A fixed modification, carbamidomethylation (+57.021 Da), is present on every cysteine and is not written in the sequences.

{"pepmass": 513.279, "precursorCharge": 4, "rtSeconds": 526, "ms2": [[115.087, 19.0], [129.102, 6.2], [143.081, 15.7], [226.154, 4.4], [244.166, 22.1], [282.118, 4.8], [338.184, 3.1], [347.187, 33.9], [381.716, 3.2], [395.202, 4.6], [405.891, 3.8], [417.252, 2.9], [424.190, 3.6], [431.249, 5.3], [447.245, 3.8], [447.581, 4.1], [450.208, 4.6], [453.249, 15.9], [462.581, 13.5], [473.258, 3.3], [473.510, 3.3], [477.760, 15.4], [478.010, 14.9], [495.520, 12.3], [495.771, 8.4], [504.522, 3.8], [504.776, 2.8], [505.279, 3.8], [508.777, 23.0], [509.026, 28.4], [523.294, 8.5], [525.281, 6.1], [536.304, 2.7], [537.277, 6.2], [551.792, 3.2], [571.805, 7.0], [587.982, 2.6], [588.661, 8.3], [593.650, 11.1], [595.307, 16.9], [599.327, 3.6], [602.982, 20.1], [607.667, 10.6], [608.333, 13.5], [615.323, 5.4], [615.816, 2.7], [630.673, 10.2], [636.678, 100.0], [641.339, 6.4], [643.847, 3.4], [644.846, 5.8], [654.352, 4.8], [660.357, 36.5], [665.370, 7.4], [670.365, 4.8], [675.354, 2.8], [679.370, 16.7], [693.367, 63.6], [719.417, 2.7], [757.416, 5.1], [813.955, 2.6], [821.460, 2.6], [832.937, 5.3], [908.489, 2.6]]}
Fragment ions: 244.166 [y2] | 525.281 [y5] | 693.367 [y7] | 347.187 [y7^2] | 821.460 [y8] | 908.489 [y9] | 551.792 [y11^2] | 595.307 [y12^2] | 644.846 [y13^2] | 462.581 [y14^3] | 757.416 [y15^2] | 505.279 [y15^3] | 813.955 [y16^2] | 588.661 [y17^3] | 607.667 [y18^3] | 636.678 [y19^3] | 477.760 [y19^4] | 660.357 [y20^3] | 495.520 [y20^4] | 143.081 [b2] | 424.190 [b5] | 537.277 [b6] | 665.370 [b7] | 381.716 [b8^2] | 431.249 [b9^2] | 571.805 [b12^2] | 615.323 [b13^2] | 679.370 [b14^2] | 453.249 [b14^3] | 602.982 [b19^3] | 129.102 [y1-H2O] | 226.154 [y2-H2O] | 675.354 [y7-H2O] | 338.184 [y7-H2O^2] | 670.365 [b14-H2O^2] | 115.087 [a2] | 508.777 [precursor-H2O^4] | 509.026 [precursor-NH3^4] | 282.118 [int SGH] | 395.202 [int SGHL] | 450.208 [int PASGH] | 478.010 [y19^4 M+1] | 495.771 [y20^4 M+1]
Match: AASGHLKPVSGHSKPASGHPK (0.99)
Formula: C89H144N30O26
Monoisotopic mass: 2049.0868 Da
Residues whose order the peaks leave open: G11-H12, P15-A16, S17-H19, P20-K21

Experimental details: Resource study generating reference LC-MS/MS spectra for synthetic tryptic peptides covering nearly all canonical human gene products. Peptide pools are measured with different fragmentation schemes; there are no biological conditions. Sample details: run type: standard. Fragmented using HCD. Origin: chemical peptide synthesis.